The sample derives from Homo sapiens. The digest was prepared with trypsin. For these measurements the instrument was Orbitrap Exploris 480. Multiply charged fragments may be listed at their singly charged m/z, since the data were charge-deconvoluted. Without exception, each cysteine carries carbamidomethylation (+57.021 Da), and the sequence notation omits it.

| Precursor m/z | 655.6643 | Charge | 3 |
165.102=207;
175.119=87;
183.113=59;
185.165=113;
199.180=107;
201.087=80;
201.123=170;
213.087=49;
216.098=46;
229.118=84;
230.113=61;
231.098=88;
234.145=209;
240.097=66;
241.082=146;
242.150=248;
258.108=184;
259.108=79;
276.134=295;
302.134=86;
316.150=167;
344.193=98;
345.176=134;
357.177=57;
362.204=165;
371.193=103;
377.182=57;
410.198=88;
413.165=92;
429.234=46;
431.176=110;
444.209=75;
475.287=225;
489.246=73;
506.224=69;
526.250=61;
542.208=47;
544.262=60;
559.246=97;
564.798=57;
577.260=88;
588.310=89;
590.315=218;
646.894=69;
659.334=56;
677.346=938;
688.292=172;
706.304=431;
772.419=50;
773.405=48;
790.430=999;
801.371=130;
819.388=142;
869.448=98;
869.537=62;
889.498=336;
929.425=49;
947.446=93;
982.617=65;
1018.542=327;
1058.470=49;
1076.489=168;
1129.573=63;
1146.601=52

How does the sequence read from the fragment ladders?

A precursor at m/z 655.6643 with charge 3+ means a neutral mass of 1963.971 Da.

y series | from C-terminus | start H2O + H+ (19.018):
y2 234.145: +215.127 = a gap that could be K + S
y3 362.204: +128.059 = Q
y4 475.287: +113.083 = L/I
y5 590.315: +115.028 = D
y6 677.346: +87.031 = S
y7 790.430: +113.084 = L/I
y8 889.498: +99.068 = V
y9 1018.542: +129.044 = E
y10 1146.601: +128.059 = Q
Remainder from the last y ion to MH+: 818.38 = a stretch that the mass alone does not identify

b fragments, read from the N-terminus, starting with one proton (1.007):
b2 276.134: +275.127 = a gap that could be F + Q, or K + M(+15.99)
b3 377.182: +101.048 = T
b4 506.224: +129.042 = E
b5 577.260: +71.036 = A
b6 706.304: +129.044 = E
b7 819.388: +113.084 = L/I
b8 947.446: +128.058 = Q
b9 1076.489: +129.043 = E

Reading, N- to C-terminus: <gap 275.127>TEAELQEVLSDLQ<gap 215.127> (unresolved stretches are given as masses). L is written for L/I.

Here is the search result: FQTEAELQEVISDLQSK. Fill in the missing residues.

The gap of 275.127 is FQ, calculated 275.127.
The gap of 215.127 is SK, calculated 215.127.
The whole peptide comes to 1963.974 Da, against 1963.971 measured.

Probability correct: 99%
Assigned peaks: 183.113 -> internal-IS-H2O; 201.087 -> internal-EA; 201.123 -> internal-IS; 213.087 -> internal-TE-H2O; 216.098 -> internal-QS; 229.118 -> internal-EV; 230.113 -> internal-QT; 231.098 -> internal-TE; 234.145 -> y2; 240.097 -> internal-QE-H2O; 242.150 -> internal-LQ; 258.108 -> internal-QE; 259.108 -> b2-NH3; 276.134 -> b2; 302.134 -> internal-TEA; 316.150 -> internal-ISD; 344.193 -> y3-H2O; 345.176 -> y3-NH3; 357.177 -> internal-QEV; 362.204 -> y3; 371.193 -> internal-ELQ; 377.182 -> b3; 429.234 -> internal-EVIS; 431.176 -> internal-TEAE; 444.209 -> internal-SDLQ; 475.287 -> y4; 506.224 -> b4; 559.246 -> b5-H2O; 564.798 -> y10-H2O 2+; 577.260 -> b5; 590.315 -> y5; 659.334 -> y6-H2O; 677.346 -> y6; 688.292 -> b6-H2O; 706.304 -> b6; 772.419 -> y7-H2O; 773.405 -> y7-NH3; 790.430 -> y7; 801.371 -> b7-H2O; 819.388 -> b7; 889.498 -> y8; 947.446 -> b8; 1018.542 -> y9; 1058.470 -> b9-H2O; 1076.489 -> b9; 1129.573 -> y10-NH3; 1146.601 -> y10